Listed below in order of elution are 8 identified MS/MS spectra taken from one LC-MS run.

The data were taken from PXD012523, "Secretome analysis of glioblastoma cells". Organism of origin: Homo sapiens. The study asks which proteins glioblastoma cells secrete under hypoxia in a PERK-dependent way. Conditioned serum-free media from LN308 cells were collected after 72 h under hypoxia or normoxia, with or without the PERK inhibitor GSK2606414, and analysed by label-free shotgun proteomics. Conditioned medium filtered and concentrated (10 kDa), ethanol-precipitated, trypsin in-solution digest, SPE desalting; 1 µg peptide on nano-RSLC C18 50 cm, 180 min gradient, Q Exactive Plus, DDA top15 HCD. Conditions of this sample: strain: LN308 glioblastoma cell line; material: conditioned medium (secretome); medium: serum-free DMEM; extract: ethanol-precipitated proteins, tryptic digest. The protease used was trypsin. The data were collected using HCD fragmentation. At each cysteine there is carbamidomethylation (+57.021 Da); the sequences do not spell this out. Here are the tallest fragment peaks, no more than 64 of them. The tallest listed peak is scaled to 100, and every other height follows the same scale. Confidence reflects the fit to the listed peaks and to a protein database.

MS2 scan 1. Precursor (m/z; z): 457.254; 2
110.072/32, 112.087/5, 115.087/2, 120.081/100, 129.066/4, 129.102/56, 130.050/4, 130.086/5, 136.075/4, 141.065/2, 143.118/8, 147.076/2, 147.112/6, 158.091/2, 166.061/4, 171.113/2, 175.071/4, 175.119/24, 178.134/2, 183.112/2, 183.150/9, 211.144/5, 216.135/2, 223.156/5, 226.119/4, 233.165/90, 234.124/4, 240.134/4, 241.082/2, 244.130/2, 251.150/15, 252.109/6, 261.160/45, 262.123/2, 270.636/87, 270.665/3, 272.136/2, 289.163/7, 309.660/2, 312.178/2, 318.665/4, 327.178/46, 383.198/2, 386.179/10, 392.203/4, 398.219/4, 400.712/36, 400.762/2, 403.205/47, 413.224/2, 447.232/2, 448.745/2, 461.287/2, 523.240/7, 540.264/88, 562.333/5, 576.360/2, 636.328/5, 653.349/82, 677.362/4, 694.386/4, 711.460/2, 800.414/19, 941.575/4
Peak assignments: imm(F) 120.081; a2+ 233.165; y4+ 540.264; y4++ 270.636; y5+ 653.349; y3+ 403.205; y5++ 327.178; b2+ 261.160; y6++ 400.712; imm(H) 110.072; y1+ 175.119; y6+ 800.414; int(LH) 251.150; y3-NH3+ 386.179; y4-NH3+ 523.240; y2+ 289.163; int(HN) 252.109; y5-NH3+ 636.328; int(LH-CO) 223.156; imm(R-NH3) 112.087; y6-NH3++ 392.203; y5-NH3++ 318.665; int(FLH) 398.219; y2-NH3+ 272.136; y1-NH3+ 158.091; y4-NH3++ 262.123; precursor-NH3++ 448.745
Proposed peptides:
  LFLHNNR | firm
From protein: Peroxidasin homolog (PXDN, Q92626)
Protein positions: 163-169
Organism: Homo sapiens

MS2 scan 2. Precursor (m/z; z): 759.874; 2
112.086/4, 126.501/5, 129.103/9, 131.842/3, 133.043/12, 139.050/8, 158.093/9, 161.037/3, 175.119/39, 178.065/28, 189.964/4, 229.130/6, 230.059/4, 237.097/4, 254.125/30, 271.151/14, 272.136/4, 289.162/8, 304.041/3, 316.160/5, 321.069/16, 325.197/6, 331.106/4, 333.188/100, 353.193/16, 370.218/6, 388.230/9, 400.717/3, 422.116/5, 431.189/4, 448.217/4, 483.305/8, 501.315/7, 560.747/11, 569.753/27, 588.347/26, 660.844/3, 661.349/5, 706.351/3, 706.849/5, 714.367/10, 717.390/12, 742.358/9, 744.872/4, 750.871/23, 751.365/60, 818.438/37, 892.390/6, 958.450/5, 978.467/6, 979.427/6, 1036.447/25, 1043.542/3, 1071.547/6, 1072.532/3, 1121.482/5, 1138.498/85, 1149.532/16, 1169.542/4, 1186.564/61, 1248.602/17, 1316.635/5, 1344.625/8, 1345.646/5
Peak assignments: y3+ 333.188; b11+ 1186.564; precursor-NH3++ 751.365; y1+ 175.119; b2-NH3+ 254.125; y10+ 1036.447; precursor-H2O++ 750.871; y12+ 1248.602; b3-NH3+ 353.193; y11+ 1149.532; b2+ 271.151; imm(C(cam)) 133.043; y1-NH3+ 158.093; b13+ 1344.625; b4+ 483.305; y9+ 979.427; b3+ 370.218; y8+ 892.390; y2-NH3+ 229.130; b10+ 1071.547; b9+ 958.450; y3-NH3+ 316.160; a13+ 1316.635; imm(R-NH3) 112.086; y4+ 448.217; b11-NH3+ 1169.542; y4-NH3+ 431.189; a10+ 1043.542
Proposed peptides:
  NRVIGSGCNLDSAR | firm

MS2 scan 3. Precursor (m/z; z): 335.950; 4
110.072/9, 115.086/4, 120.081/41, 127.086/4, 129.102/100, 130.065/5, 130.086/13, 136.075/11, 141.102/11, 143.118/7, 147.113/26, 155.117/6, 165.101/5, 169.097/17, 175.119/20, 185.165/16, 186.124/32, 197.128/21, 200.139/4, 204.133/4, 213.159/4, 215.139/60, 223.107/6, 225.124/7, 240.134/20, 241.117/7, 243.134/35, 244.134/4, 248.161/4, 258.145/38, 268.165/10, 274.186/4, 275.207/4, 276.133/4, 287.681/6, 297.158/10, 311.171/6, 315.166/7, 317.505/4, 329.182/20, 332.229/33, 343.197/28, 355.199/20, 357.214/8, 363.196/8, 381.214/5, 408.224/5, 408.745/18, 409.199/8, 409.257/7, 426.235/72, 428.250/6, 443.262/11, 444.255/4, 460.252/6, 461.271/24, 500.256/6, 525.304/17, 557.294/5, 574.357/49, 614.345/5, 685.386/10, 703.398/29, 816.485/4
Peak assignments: y1-H2O+ 129.102; b4+ 426.235; int(LE-CO) 215.139; y5+ 574.357; b2+ 258.145; int(LE) 243.134; y3+ 332.229; int(GK) 186.124; y6+ 703.398; y6-H2O++ 343.197; y1+ 147.113; y4+ 461.271; b2-H2O+ 240.134; b3+ 355.199; y7++ 408.745; b5+ 525.304; b3-H2O++ 169.097; int(VL-CO) 185.165; y1-NH3+ 130.086; y4-H2O+ 443.262; int(EGK-H2O) 297.158; int(PAV) 268.165; y6-H2O+ 685.386; int(LE-H2O) 225.124; int(EGK) 315.166; b2-NH3+ 241.117; int(LEGK) 428.250; y5++ 287.681; b4-H2O+ 408.224; int(VL) 213.159; y2+ 275.207; y7+ 816.485
Proposed peptides:
  KEPAVLELEGKK | firm
From protein: Adenylyl cyclase-associated protein 1 (CAP1, Q01518)
Protein positions: 317-328
Organism: Homo sapiens

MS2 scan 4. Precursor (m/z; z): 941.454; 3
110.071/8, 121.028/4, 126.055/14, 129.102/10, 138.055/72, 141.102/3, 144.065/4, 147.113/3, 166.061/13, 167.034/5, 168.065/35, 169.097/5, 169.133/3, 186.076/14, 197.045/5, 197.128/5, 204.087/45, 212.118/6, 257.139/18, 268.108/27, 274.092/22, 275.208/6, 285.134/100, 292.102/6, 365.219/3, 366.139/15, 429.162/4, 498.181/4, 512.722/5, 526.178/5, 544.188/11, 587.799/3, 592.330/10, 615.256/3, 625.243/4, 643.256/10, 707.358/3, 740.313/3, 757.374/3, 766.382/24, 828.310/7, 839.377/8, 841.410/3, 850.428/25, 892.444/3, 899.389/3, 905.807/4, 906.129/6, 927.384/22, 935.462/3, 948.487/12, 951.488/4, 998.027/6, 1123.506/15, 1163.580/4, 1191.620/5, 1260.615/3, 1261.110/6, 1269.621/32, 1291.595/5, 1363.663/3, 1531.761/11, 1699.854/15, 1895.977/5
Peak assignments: b2+ 285.134; y24++ 1269.621; y16++ 850.428; y14++ 766.382; b8+ 927.384; a2+ 257.139; y16+ 1699.854; b10+ 1123.506; y18++ 948.487; y14+ 1531.761; int(PDTDD) 544.188; int(PDTDDV) 643.256; y1-H2O+ 129.102; y5+ 592.330; imm(H) 110.071; b7+ 828.310; y2+ 275.208; y24-NH3++ 1261.110; y19++ 998.027; b12+ 1291.595; int(VP) 197.128; y18+ 1895.977; int(PA) 169.097; y10+ 1191.620; b9++ 512.722; int(PDTD) 429.162; y22++ 1163.580; y8+ 935.462; y24-H2O++ 1260.615; int(PA-CO) 141.102; y1+ 147.113; y6+ 707.358; a8+ 899.389; y10-NH3++ 587.799; y12+ 1363.663; int(VP-CO) 169.133; int(PVPA) 365.219; y14-H2O++ 757.374
Proposed peptides:
  FHPDTDDVPVPAPAGDQKEVDTSEKK | firm
From protein: Nucleobindin-1 (NUCB1, Q02818)
Protein positions: 422-447
Organism: Homo sapiens

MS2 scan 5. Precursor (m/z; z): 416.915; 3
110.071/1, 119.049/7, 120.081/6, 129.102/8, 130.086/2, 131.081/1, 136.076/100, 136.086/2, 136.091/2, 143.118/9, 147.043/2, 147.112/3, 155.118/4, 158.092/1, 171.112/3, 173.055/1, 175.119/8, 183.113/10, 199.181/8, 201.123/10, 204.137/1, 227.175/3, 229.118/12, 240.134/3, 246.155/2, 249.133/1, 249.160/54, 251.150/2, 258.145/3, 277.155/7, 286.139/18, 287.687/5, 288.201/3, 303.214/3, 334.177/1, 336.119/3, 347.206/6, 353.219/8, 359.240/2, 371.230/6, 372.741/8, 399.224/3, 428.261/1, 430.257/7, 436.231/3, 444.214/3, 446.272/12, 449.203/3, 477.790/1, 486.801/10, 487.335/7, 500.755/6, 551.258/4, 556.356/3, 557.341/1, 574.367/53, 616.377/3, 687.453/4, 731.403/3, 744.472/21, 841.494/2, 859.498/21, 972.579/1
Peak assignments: imm(Y) 136.076; a2+ 249.160; y5+ 574.367; y8+ 859.498; y7+ 744.472; int(LDG) 286.139; int(LD) 229.118; int(IS-H2O) 183.113; y9++ 486.801; int(IS) 201.123; int(GI-CO) 143.118; y7++ 372.741; y1-H2O+ 129.102; int(IL-CO) 199.181; y8++ 430.257; b2+ 277.155; y4+ 487.335; y5++ 287.687; y6+ 687.453; int(GIS) 258.145; int(GIS-H2O) 240.134; int(IL) 227.175; y1+ 147.112; y5-H2O+ 556.356; int(GI) 171.112; y2+ 303.214; int(ILDG) 399.224; y1-NH3+ 130.086; y8-H2O+ 841.494; int(SALR) 428.261; y9-H2O++ 477.790; y5-NH3+ 557.341; y9+ 972.579; int(DG) 173.055
Proposed peptides:
  YILDGISALRK | firm
From protein: Interleukin-6 (IL6, P05231)
Protein positions: 59-69
Organism: Homo sapiens

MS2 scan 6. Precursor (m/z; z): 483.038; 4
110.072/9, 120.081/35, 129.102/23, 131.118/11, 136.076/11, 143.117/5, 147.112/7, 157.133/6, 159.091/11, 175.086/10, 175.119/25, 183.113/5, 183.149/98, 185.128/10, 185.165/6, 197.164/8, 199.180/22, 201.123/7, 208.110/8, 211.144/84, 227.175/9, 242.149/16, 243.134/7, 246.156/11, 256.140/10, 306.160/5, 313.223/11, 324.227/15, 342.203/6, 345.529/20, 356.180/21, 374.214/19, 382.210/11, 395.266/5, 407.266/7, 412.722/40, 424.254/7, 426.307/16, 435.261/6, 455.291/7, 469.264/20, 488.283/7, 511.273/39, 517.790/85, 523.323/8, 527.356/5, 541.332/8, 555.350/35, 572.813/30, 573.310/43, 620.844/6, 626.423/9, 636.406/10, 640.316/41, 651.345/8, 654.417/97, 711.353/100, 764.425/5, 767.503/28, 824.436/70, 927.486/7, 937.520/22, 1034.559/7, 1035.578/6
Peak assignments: y6+ 711.353; int(PL-CO) 183.149; b6+ 654.417; y9++ 517.790; int(PL) 211.144; y7+ 824.436; y10-NH3++ 573.310; y5+ 640.316; y7++ 412.722; y4+ 511.273; b5+ 555.350; y10-H2O++ 572.813; b7+ 767.503; y1+ 175.119; int(LI-CO) 199.180; y8+ 937.520; y6++ 356.180; y9+++ 345.529; y8++ 469.264; y3+ 374.214; b4+ 426.307; int(LQ) 242.149; int(PLI) 324.227; y2+ 246.156; b3+ 313.223; int(AL) 185.128; b6-H2O+ 636.406; y4++ 256.140; int(LI) 227.175; imm(H) 110.072; a6+ 626.423; int(IE) 243.134; int(IEV) 342.203; int(AL-CO) 157.133; b2-NH3+ 183.113; int(PLIA) 395.266; a5+ 527.356
Proposed peptides:
  KALIEVLQPLIAEHQAR | firm
From protein: Tryptophan--tRNA ligase, cytoplasmic (WARS1, P23381)
Protein positions: 432-448
Organism: Homo sapiens

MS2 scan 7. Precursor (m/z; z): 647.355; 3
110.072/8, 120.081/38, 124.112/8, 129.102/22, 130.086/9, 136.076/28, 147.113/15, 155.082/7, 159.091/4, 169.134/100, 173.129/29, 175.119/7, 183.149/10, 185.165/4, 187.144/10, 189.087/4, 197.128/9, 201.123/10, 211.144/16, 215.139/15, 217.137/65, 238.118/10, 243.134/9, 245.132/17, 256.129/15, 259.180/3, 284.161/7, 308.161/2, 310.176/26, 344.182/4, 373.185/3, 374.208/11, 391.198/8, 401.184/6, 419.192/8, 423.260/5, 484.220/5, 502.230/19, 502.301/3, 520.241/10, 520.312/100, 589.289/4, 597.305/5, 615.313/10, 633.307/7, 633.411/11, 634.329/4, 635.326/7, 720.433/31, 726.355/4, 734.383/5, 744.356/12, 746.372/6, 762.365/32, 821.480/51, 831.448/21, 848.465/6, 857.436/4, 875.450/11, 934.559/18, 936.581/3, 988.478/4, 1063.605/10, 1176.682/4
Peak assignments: y4+ 520.312; a2+ 217.137; y7+ 821.480; y6+ 720.433; int(SI-CO) 173.129; imm(Y) 136.076; y2+ 310.176; y1-H2O+ 129.102; y8+ 934.559; b2+ 245.132; int(IP) 211.144; int(TL) 215.139; y1+ 147.113; int(PGT) 256.129; int(PLY) 374.208; int(PGT-H2O) 238.118; y9+ 1063.605; int(TL-CO) 187.144; int(SI) 201.123; int(IP-CO) 183.149; int(PGTYT) 520.241; int(LE) 243.134; y1-NH3+ 130.086; int(TL-H2O) 197.128; int(PGTY) 419.192; int(PG) 155.082; y15++ 848.465; y3+ 423.260; int(TLE) 344.182; y10+ 1176.682; int(TS) 189.087; b9-H2O+ 988.478; y4-H2O+ 502.301
Proposed peptides:
  LMPGTYTLEITSIPLYK | firm
From protein: Fibrillin-2 (FBN2, P35556)
Protein positions: 2863-2879
Organism: Homo sapiens

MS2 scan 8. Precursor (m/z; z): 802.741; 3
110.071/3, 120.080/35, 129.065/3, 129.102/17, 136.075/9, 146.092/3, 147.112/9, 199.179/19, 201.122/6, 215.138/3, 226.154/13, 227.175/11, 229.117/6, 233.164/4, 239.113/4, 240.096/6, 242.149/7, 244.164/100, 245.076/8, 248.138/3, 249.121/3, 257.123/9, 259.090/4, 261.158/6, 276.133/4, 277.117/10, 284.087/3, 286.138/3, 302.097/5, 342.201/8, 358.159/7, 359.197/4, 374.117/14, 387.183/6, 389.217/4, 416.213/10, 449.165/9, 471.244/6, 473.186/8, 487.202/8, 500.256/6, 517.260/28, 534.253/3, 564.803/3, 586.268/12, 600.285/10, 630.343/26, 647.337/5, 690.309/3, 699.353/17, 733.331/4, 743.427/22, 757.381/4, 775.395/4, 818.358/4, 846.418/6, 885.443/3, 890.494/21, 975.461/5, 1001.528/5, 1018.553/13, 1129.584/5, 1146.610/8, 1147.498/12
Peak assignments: y2+ 244.164; imm(F) 120.080; y5+ 517.260; y6+ 630.343; y7+ 743.427; y8+ 890.494; a2+ 199.179; y1-H2O+ 129.102; b6+ 699.353; int(DEE) 374.117; y2-H2O+ 226.154; y9+ 1018.553; b2+ 227.175; b5+ 600.285; y4+ 416.213; int(FE) 277.117; int(QQ) 257.123; int(FEGD) 449.165; y1+ 147.112; int(DEEV) 473.186; int(LDEE) 487.202; b3+ 342.201; int(DE) 245.076; y10+ 1146.610; int(IQ) 242.149; int(LDE) 358.159; b7+ 846.418; int(LD) 229.117; int(LD-CO) 201.122; int(FL) 261.158; b4+ 471.244; int(ITGD) 387.183; y9-NH3+ 1001.528; b8+ 975.461; y10-NH3+ 1129.584; int(EGD) 302.097; int(QFL) 389.217; int(QF) 276.133; int(EE) 259.090; int(FL-CO) 233.164; int(IT) 215.138; int(GDI) 286.138; int(QF-CO) 248.138; int(EGD-H2O) 284.087; int(FE-CO) 249.121; y10-H2O++ 564.803
Proposed peptides:
  ILDEEVFEGDIQQFLITGDPK | firm
From protein: Collagen alpha-1(XI) chain (COL11A1, P12107)
Protein positions: 210-230
Organism: Homo sapiens